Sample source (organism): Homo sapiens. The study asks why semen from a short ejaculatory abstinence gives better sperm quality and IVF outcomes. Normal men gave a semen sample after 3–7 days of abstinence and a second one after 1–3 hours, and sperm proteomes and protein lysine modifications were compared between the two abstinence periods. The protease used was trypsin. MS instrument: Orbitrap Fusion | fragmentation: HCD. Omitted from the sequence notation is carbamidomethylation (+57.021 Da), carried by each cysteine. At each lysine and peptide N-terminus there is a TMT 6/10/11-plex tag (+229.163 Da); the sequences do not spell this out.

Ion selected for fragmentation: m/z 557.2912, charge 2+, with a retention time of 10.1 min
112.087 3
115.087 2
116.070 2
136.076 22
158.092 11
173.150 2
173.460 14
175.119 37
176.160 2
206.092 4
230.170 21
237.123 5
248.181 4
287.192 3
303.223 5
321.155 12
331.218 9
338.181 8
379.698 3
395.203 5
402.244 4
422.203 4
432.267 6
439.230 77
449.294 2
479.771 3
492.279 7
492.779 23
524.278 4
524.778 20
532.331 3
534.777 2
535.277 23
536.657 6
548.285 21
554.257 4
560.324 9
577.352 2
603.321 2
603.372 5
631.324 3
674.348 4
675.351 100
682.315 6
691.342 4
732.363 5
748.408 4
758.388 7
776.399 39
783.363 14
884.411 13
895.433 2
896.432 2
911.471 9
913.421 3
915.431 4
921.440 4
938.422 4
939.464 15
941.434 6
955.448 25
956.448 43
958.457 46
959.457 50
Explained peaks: {"175.119": "y1", "338.181": "y2", "439.230": "y3", "554.257": "y4", "682.315": "y5", "783.363": "y6", "331.218": "b1", "432.267": "b2", "560.324": "b3", "675.351": "b4", "776.399": "b5", "939.464": "b6", "158.092": "y1-NH3", "321.155": "y2-NH3", "422.203": "y3-NH3", "758.388": "b5-H2O", "303.223": "a1", "532.331": "a3", "748.408": "a5", "911.471": "a6", "548.285": "precursor-H2O^2+", "112.087": "immonium R-NH3", "136.076": "immonium Y", "230.170": "tag ion"}
Suggested sequence: TTQDTYR, 0.99
Mods: only the fixed ones
Molecular formula: C44[13C]4H77N12[15N]O17
Calculated mass: 1112.5665 Da
Intensity explained: 55%
Backbone bonds with an ion: 6 of 6
Protein: Cilia- and flagella-associated protein 276 (CFAP276, Q5T5A4)
Location: 99-105
Organism: Homo sapiens
Residues whose order the peaks leave open: none